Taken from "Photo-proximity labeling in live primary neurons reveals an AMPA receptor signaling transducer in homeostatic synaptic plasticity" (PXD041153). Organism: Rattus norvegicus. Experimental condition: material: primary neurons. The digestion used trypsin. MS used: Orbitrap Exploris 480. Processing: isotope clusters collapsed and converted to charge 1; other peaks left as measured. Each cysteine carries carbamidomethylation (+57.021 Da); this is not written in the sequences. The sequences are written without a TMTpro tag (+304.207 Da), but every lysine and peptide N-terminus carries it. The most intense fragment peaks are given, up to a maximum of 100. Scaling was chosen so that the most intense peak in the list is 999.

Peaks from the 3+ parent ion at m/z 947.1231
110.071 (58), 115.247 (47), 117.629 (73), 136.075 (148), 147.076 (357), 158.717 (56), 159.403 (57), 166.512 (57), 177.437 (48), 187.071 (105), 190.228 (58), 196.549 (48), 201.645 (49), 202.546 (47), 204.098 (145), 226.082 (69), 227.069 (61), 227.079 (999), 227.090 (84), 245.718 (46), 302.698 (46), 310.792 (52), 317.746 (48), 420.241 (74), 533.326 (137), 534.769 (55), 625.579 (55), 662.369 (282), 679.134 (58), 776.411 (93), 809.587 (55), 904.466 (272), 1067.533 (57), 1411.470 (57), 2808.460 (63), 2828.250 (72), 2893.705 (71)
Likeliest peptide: DIENQYETQITQIEHEVSSSGQ - highly likely, 90%
Calculated mass: 2838.3480 Da
Bonds covered: 8 of 21
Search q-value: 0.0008
From protein: Keratin, type I cytoskeletal 9 (KRT9, P35527)
Residues: 340-361
Observed mass: 2838.347 Da
Order not fixed by the main ion series: E7-S20
Peaks accounted for: 147.08: y1, 662.37: b3, 904.47: b5, 136.08: imm. Y, 204.10: y2, 533.33: b2, 187.07: y2-17, 776.41: b4, 420.24: b1, 110.07: imm. H, 1067.53: b6